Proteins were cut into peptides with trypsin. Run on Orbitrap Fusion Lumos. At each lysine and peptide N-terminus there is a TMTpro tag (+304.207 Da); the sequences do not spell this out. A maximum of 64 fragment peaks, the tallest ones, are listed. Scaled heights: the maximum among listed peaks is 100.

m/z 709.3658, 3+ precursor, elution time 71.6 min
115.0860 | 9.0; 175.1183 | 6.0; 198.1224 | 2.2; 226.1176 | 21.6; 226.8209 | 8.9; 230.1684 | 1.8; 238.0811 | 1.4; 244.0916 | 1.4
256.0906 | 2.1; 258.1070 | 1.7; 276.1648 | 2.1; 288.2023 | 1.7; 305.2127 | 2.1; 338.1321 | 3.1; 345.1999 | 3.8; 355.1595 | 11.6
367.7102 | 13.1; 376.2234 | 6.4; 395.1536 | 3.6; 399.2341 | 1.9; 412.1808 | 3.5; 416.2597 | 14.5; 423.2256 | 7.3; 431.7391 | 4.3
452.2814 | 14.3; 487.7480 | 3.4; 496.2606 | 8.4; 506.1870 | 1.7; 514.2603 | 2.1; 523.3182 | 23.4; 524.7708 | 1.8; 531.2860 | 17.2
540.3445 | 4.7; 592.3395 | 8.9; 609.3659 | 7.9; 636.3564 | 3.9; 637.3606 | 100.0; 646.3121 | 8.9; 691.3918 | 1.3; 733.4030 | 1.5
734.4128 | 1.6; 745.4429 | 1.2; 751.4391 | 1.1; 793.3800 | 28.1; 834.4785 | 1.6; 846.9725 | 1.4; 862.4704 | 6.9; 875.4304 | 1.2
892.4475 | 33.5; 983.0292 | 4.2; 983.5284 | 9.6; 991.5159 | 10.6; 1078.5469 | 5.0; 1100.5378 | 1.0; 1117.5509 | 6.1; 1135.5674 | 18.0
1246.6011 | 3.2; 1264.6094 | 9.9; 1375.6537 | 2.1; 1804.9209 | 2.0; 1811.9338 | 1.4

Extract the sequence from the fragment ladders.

Converting the precursor at m/z 709.3658 (3+) to neutral mass gives 2125.076 Da.

y series, C-terminal residue first, counted from water plus a proton (19.018):
y1 175.1183: +156.1005 = R
y2 288.2023: +113.0840 = L/I
y3 416.2597: +128.0574 = Q
y4 531.2860: +115.0263 = D
y5 646.3121: +115.0261 = D
y6 793.3800: +147.0679 = F
y7 892.4475: +99.0675 = V
y9 1078.5469: +186.0994 = perhaps S + V (order unknown)
y 1264.6094: +186.0625 = perhaps W, or A + D, or E + G (order unknown)
Going from the last y ion to the whole peptide (MH+): 861.47 = a stretch that the mass alone does not identify

b series read N-terminus first; origin at a proton (1.007):
b1 452.2814: +451.2741 = F with the terminal +304.21
b2 523.3182: +71.0368 = A
b3 637.3606: +114.0424 = N
b4 734.4128: +97.0522 = P
b5 862.4704: +128.0576 = Q
b6 991.5159: +129.0455 = E
b8 1135.5674: +144.0515 = perhaps G + S (order unknown)

Given the precursor mass, the b ion at 991.5159 and the y ion at 1078.5469 break bonds that are 57.03 apart: G
Given the precursor mass, the b ion at 1135.5674 and the y ion at 1078.5469 break bonds that are 87.02 apart: S
Given the precursor mass, the b ion at 1135.5674 and the y ion at 892.4475 break bonds that are 99.08 apart: V

The matched sequence, FANPQEGSVVFDDQIR, has a theoretical mass of 2125.076 Da. The mass differences alone cannot distinguish L from I.

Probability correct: 99%
Peaks accounted for:
- 175.12: y1
- 288.20: y2
- 416.26: y3
- 531.29: y4
- 646.31: y5
- 793.38: y6
- 892.45: y7
- 496.26: y8^2+
- 1078.55: y9
- 1264.61: y11
- 452.28: b1
- 523.32: b2
- 637.36: b3
- 734.41: b4
- 862.47: b5
- 991.52: b6
- 1135.57: b8
- 399.23: y3-NH3
- 514.26: y4-NH3
- 487.75: y8-NH3^2+
- 1246.60: y11-H2O
- 1375.65: y12-NH3
- 1117.55: b8-H2O
- 609.37: a3
- 834.48: a5
- 198.12: internal PQ-CO
- 226.12: internal PQ
- 244.09: internal DQ
- 258.11: internal QE
- 355.16: internal PQE
- 412.18: internal PQEG
- 506.19: internal FDDQ
- 305.21: tag ion